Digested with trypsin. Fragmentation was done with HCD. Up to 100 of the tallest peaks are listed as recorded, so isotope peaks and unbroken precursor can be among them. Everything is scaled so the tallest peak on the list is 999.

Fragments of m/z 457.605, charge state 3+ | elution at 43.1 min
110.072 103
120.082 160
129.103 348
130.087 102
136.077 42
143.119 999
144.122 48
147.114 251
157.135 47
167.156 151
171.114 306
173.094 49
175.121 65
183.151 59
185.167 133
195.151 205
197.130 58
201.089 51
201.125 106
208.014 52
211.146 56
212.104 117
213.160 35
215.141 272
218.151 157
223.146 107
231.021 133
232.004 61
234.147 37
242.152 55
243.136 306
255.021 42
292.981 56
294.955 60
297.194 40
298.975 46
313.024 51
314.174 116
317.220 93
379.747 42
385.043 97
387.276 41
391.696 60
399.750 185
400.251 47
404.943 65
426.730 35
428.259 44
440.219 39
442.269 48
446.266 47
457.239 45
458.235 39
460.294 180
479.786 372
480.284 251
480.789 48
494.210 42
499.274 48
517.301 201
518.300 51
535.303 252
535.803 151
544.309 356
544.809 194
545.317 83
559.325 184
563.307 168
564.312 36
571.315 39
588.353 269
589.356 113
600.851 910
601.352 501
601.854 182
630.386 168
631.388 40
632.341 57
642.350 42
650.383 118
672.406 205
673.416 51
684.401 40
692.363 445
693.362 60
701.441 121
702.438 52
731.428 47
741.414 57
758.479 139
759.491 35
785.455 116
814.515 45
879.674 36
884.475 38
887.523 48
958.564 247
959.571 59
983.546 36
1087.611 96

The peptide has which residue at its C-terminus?
Lysine, K.

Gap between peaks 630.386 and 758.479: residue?
Observed difference: 128.093. Matching residue: lysine (K). Residue mass: 128.095.

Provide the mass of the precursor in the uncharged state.
Multiplying (m/z − 1.00728) by 3 gives a neutral mass of 1369.793 Da.

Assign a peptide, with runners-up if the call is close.
AVIEAEKIAQ(+0.98)VAK (confidence 0.99)

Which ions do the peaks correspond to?
147.114 y1, 218.151 y2, 317.220 y3, 446.266 y4, 517.301 y5, 630.386 y6, 758.479 y7, 379.747 y7^2, 887.523 y8, 958.564 y9, 479.786 y9^2, 1087.611 y10, 544.309 y10^2, 600.851 y11^2, 650.383 y12^2, 171.114 b2, 741.414 b7, 129.103 y1-H2O, 130.087 y1-NH3, 201.125 y2-NH3, 535.303 y10-H2O^2, 143.119 a2, 173.094 int(EA-CO), 185.167 int(VI-CO), 201.089 int(EA), 213.160 int(VI), 215.141 int(IE-CO), 243.136 int(IE), 314.174 int(IEA), 442.269 int(AEKI), 144.122 a2 M+1, 480.284 y9^2 M+1, 480.789 y9^2 M+2, 518.300 y5 M+1, 535.803 y10-H2O^2 M+1, 544.809 y10^2 M+1, 601.352 y11^2 M+1, 601.854 y11^2 M+2, 631.388 y6 M+1, 959.571 y9 M+1

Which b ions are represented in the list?
b2 and b7.

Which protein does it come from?
Erlin-1 (ERLIN1, O75477), residues 216 to 228.